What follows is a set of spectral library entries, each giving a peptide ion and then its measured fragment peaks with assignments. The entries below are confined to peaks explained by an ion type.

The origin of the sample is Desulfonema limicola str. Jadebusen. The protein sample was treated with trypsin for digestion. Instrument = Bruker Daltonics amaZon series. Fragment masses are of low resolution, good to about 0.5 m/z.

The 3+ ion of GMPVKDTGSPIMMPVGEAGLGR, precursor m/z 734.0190
402.31	108 y(4)
559.27	100 y(11)²⁺
602.38	196 y(6)
607.90	280 b(12)²⁺
659.43	125 y(7)
664.35	474 y(13)²⁺
671.84	425 y(20)³⁺
673.49	572 b(13)²⁺
711.49	275 b(7)-H2O
728.46	999 precursor-H2O³⁺
844.42	291 y(17)²⁺
855.55	982 y(9)
864.41	135 b(17)²⁺
908.64	137 y(18)²⁺
984.90	450 b(20)²⁺
1345.78	189 b(13)
1798.91	436 b(18)
Confidence: confident, 99%

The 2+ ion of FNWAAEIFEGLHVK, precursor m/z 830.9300
383.25	256 y(3)
519.23	180 b(4)
553.40	565 y(5)
573.24	249 b(5)-NH3
590.39	242 b(5)
664.47	318 y(6)-H2O
682.49	246 y(6)
700.49	405 y(12)²⁺
702.47	220 b(6)-NH3
719.47	239 b(6)
942.67	999 y(8)
1071.74	358 y(9)
1108.66	399 b(9)
1142.77	208 y(10)
1213.71	185 y(11)
Confidence: confident, 99%

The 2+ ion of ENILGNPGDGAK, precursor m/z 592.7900
201.17	64 y(2)-NH3
227.11	107 b(2)-NH3
275.11	212 y(3)
358.25	131 y(8)²⁺
390.29	51 y(4)
447.27	226 y(5)
452.37	198 b(4)-H2O
470.07	105 b(4)
509.40	62 b(5)-H2O
544.33	228 y(6)
584.76	999 precursor-NH3²⁺
613.40	158 a(6)
623.37	141 b(6)-H2O
640.31	111 y(7)-H2O
658.47	108 y(7)
715.51	331 y(8)
828.58	177 y(9)
893.47	97 b(9)-NH3
910.60	119 b(9)
941.55	85 y(10)
Confidence: confident, 99%

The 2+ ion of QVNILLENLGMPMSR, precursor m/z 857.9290
490.37	999 y(4)
621.40	250 y(5)
905.54	296 y(8)
906.63	307 b(8)-H2O
924.68	160 b(8)
1034.68	112 y(9)
1037.79	86 b(9)
1077.81	108 b(10)-NH3
1094.81	260 b(10)
1208.78	140 b(11)-NH3
1225.90	392 b(11)
1226.76	73 b(11) iso1
1355.87	222 y(12)-H2O
1453.96	202 b(13)
Confidence: confident, 99%

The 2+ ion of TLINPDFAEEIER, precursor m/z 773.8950
187.02	151 a(2)
215.01	79 b(2)
328.38	86 b(3)
442.25	270 b(4)
546.45	103 y(4)
553.51	120 y(9)²⁺
610.39	143 y(10)²⁺
675.48	117 y(5)
746.42	146 y(6)
801.49	80 b(7)
855.47	53 b(8)-NH3
872.41	57 b(8)
984.41	32 b(9)-NH3
1087.78	122 y(9)-H2O
1332.74	999 y(11)
Confidence: confident, 99%